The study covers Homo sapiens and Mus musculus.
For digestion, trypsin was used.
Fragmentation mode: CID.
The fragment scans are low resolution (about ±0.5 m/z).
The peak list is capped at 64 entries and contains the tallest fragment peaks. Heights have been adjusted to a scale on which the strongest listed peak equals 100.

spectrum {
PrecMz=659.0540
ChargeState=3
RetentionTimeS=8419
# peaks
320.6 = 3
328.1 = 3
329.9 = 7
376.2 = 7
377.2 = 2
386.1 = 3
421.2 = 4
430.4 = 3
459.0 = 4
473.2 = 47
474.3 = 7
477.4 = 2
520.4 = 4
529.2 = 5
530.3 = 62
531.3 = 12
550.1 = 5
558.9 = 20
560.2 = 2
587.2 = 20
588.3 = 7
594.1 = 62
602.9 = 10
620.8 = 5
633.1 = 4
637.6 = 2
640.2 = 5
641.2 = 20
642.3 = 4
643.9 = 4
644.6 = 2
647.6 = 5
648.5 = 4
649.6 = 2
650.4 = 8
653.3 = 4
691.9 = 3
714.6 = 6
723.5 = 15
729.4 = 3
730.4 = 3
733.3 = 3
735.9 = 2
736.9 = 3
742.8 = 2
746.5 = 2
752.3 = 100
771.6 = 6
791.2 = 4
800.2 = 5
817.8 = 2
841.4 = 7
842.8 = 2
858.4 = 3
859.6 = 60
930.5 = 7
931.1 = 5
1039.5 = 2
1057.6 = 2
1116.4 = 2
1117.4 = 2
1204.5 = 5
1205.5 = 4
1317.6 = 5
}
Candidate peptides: {"[TMT6plex]-GLMQSLPTFIQGPK[TMT6plex]": "99%"}
Molecular formula: C85[13C]8H153N19[15N]2O23S
Precursor error: +1.2 ppm
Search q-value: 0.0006
Measured neutral mass: 1974.140 Da
Interpreted peaks:
376.2 y1+
473.2 y2+
530.3 y3+
558.9 y8++
746.5 b5+
1057.6 b8+
602.9 b9++
1317.6 b10+
752.3 b12++
841.4 b6-H2O+
1039.5 b8-H2O+
594.1 b9-H2O++
641.2 b4-H2O+ or y4-NH3+
377.2 y1+ iso1
474.3 y2+ iso1